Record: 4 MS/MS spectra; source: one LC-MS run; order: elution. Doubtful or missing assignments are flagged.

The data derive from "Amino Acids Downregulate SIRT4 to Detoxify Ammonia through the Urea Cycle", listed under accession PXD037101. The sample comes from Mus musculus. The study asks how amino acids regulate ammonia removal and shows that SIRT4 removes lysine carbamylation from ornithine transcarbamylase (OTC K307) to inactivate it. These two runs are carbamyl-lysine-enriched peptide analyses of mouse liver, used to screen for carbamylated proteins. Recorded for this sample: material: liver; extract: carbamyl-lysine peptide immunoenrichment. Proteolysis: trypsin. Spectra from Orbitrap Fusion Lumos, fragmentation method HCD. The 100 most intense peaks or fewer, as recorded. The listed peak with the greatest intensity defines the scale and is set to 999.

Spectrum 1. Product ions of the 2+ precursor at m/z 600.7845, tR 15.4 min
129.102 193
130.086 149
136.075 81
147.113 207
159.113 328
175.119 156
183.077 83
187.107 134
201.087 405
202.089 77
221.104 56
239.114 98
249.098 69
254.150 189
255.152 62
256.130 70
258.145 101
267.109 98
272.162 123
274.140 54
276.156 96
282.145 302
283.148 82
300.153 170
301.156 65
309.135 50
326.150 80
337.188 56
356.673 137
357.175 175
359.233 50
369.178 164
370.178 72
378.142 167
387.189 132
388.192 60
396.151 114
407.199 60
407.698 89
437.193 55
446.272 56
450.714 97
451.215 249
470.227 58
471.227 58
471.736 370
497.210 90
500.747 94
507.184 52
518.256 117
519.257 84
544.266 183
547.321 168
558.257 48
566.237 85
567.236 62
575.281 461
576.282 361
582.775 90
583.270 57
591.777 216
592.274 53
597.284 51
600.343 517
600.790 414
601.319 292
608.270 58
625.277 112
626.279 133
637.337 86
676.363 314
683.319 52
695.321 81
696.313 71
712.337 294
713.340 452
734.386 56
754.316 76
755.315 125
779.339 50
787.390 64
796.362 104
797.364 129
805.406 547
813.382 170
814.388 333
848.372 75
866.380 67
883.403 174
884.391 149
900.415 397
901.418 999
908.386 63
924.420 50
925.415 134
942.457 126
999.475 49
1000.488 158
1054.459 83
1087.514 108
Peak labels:
129.102	y1-H2O
130.086	y1-NH3
147.113	y1
256.130	internal SVS-H2O
258.145	y2-H2O
274.140	internal SVS
276.156	y2
356.673	y6++
387.189	y3-NH3
388.192	y3-NH3 M+1
407.199	y7++
437.193	internal HGNQ
450.714	y8++
471.227	b5-H2O
518.256	y4
519.257	y4 M+1
558.257	y5-NH3
575.281	y5
576.282	y5 M+1
591.777	p-H2O++
592.274	p-H2O++ M+1
608.270	b6-H2O
626.279	b6
683.319	b7
695.321	y6-NH3
712.337	y6
779.339	b8-H2O
796.362	y7-NH3
797.364	b8
813.382	y7
883.403	y8-NH3
900.415	y8
908.386	b9-NH3
925.415	b9
999.475	y9
1054.459	b10
Likeliest peptide: (carb)-ASVSTHGNQEK
Confidence: 0.90
Other contenders: nothing close
Error: +1.1 ppm; Source protein: OCIA domain-containing protein 2 (Ociad2, Q9D8W7)

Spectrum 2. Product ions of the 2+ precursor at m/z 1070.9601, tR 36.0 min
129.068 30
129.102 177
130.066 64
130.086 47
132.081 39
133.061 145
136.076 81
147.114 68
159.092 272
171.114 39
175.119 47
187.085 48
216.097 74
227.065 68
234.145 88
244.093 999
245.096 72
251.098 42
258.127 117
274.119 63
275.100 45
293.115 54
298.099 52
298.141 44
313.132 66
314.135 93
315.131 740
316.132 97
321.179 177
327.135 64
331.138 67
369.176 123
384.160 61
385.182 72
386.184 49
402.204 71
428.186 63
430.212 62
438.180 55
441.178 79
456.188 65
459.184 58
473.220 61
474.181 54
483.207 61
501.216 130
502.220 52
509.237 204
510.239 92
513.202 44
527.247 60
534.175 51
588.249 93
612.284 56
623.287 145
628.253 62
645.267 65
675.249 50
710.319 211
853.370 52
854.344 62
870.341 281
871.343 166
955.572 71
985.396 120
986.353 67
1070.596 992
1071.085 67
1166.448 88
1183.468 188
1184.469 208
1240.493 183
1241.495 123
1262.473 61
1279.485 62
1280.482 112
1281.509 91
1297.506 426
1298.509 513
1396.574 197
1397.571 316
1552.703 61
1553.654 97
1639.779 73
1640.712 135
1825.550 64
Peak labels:
129.102	y1-H2O
130.086	y1-NH3
147.114	y1
159.092	imm(W)
216.097	a2
227.065	b2-NH3
234.145	y2
244.093	b2
245.096	b2 M+1
258.127	internal AW
274.119	internal WS
298.099	b3-NH3
314.135	internal PTD
315.131	b3
316.132	b3 M+1
321.179	y3
386.184	internal QAW
430.212	internal WSGV
483.207	b4-H2O
501.216	b4
502.220	b4 M+1
509.237	y5
510.239	y5 M+1
588.249	b5
623.287	y6
645.267	b6
710.319	y7
870.341	y8
871.343	y8 M+1
1166.448	y11-NH3
1183.468	y11
1184.469	y11 M+1
1240.493	y12
1241.495	y12 M+1
1279.485	y13-H2O
1280.482	y13-NH3
1297.506	y13
1298.509	y13 M+1
1396.574	y14
1397.571	y14 M+1
1552.703	y16
Likeliest peptide: DQAWSGVVGGPTDC(cam)SNGMSSK at M+1
Confidence: 0.99
Other contenders: nothing close
Source protein: Cystathionine beta-synthase (Cbs, Q91WT9)

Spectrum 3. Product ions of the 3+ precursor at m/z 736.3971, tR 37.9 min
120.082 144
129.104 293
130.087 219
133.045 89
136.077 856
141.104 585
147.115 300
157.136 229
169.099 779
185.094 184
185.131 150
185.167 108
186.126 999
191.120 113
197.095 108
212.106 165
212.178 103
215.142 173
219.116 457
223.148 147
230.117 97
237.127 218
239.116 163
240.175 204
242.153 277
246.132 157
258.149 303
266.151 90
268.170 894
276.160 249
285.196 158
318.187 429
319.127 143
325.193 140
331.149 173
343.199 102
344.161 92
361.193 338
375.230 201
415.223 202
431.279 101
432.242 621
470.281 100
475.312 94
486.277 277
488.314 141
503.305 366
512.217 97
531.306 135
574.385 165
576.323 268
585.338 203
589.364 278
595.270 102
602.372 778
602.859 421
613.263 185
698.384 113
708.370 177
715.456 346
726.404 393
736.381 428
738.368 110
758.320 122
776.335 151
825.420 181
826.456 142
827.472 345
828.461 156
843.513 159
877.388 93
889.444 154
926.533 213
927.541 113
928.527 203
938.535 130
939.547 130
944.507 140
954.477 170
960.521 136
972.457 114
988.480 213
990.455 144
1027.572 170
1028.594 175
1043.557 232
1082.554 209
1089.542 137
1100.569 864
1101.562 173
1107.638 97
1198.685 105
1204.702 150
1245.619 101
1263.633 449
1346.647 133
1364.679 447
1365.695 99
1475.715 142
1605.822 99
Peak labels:
120.082	imm(F)
129.104	y1-H2O
130.087	y1-NH3
136.077	imm(Y)
147.115	y1
191.120	internal FA-CO
212.106	internal QT-H2O
215.142	internal TL
219.116	internal FA
230.117	internal QT
239.116	internal TH
242.153	internal LQ
258.149	y2-H2O
268.170	b2-NH3
276.160	y2
285.196	b2
318.187	internal FAV
325.193	internal LQT-H2O
343.199	internal LQT
375.230	y3
475.312	a4
486.277	b4-NH3
488.314	y4
503.305	b4
585.338	b5-NH3
589.364	y5
602.372	b5
715.456	b6
738.368	y13-NH3++
827.472	y7
843.513	b7
928.527	y8
1043.557	y9
1082.554	y10-H2O
1100.569	y10
1107.638	b9
1245.619	y11-H2O
1263.633	y11
1346.647	y12-H2O
1364.679	y12
1475.715	y13-NH3
1605.822	y14
Likeliest peptide: VK(cam)FAVLQTYGDTTHTLVEK
Confidence: 0.65
Other contenders: (cam)-VKFAVLQTYGDTTHTLVEK (confidence 0.10); other (confidence 0.25)

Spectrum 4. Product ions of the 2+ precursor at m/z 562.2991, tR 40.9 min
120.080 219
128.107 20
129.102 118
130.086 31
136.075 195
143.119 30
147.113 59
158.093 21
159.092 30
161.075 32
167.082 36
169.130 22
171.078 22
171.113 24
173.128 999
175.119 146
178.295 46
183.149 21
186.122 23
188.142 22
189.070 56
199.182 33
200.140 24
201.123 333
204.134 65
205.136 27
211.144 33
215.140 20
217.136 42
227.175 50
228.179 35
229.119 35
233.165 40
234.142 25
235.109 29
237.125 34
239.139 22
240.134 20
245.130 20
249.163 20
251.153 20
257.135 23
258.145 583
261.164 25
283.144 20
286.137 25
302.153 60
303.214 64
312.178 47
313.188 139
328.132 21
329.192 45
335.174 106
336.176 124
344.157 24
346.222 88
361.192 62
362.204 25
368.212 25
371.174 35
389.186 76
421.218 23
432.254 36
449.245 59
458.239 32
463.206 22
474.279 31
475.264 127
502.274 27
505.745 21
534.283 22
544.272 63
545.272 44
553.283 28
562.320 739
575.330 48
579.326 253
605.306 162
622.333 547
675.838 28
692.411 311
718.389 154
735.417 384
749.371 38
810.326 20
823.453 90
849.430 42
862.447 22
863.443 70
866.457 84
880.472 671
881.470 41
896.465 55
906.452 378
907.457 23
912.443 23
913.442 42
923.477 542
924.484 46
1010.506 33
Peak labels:
120.080	imm(F)
143.119	internal LG-CO
158.093	y1-NH3
161.075	internal GM-CO
171.113	internal LG
173.128	a2
175.119	y1
189.070	internal GM
201.123	b2
217.136	internal MI-CO
240.134	b3-H2O
245.130	internal MI
258.145	b3
302.153	internal LGM
329.192	y2-NH3
346.222	y2
361.192	a4
368.212	y5++
371.174	b4-H2O
389.186	b4
458.239	y3-NH3
474.279	a5
475.264	y3
502.274	b5
605.306	y4-NH3
622.333	y4
718.389	y5-NH3
735.417	y5
849.430	y6-NH3
866.457	y6
906.452	y7-NH3
907.457	y7-NH3 M+1
923.477	y7
924.484	y7 M+1
Likeliest peptide: SLGMIFEK(carb)R
Confidence: 0.90
Other contenders: nothing close
Error: -1.7 ppm; Source protein: Ornithine transcarbamylase, mitochondrial (Otc, P11725)